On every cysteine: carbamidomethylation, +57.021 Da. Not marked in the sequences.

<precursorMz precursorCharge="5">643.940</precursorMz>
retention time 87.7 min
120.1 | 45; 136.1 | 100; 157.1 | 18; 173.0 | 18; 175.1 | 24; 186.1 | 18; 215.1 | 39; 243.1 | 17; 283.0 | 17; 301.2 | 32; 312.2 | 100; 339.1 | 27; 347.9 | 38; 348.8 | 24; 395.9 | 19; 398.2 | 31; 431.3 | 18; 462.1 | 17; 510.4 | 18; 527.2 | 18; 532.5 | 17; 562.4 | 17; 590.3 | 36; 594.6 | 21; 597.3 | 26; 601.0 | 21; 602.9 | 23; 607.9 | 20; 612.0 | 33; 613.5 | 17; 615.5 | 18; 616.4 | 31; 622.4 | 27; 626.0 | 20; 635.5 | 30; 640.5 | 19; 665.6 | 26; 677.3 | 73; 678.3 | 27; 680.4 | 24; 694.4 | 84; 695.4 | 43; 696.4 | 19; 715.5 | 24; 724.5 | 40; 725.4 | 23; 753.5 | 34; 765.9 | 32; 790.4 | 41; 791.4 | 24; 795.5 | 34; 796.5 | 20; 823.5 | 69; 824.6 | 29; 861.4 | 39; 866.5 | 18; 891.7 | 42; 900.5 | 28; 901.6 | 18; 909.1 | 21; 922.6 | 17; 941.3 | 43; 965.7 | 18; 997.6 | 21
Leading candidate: IEERPVVVDGQIVIRPMM(ox)YLALSYDHR (low); IEERPVVVDGQIVIRPM(ox)MYLALSYDHR (low)
The doubt is over which residue is modified.
Neutral mass: 3214.664 Da
Matched peaks for the leading candidate: 312.2 y2; 136.1 imm. Y; 677.3 y5; 823.5 b7; 941.3 y15^2+; 891.7 y14^2+; 790.4 y6; 724.5 b6; 861.4 y7; 215.1 a2; 590.3 y4; 612.0 b11^2+; 824.6 b7 M+1; 678.3 y5 M+1; 339.1 y5^2+; 665.6 y16^3+; 791.4 y6 M+1; 175.1 y1; 725.4 b6 M+1; 997.6 y16^2+; 395.9 y6^2+; 640.5 prec-H2O^5+; 157.1 y1-H2O or y2^2+; 431.3 y7^2+; 243.1 b2; 922.6 b8

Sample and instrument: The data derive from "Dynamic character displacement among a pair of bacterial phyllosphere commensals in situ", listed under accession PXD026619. The study covers Rhizobium sp. Leaf68 and Sphingomonas sp. Leaf257. Two leaf commensal bacteria, Sphingomonas Leaf257 and Rhizobium Leaf68, were recovered from Arabidopsis phyllosphere after mono- or co-colonization and their proteomes compared. Growth on agar served as a reference to in planta conditions. The aim was to test whether co-occurrence shifts proteome allocation. The peptides result from digestion with trypsin. Tandem mass spectra were obtained on Orbitrap Fusion by means of HCD fragmentation. Expect fragment mass errors of up to 0.5 m/z.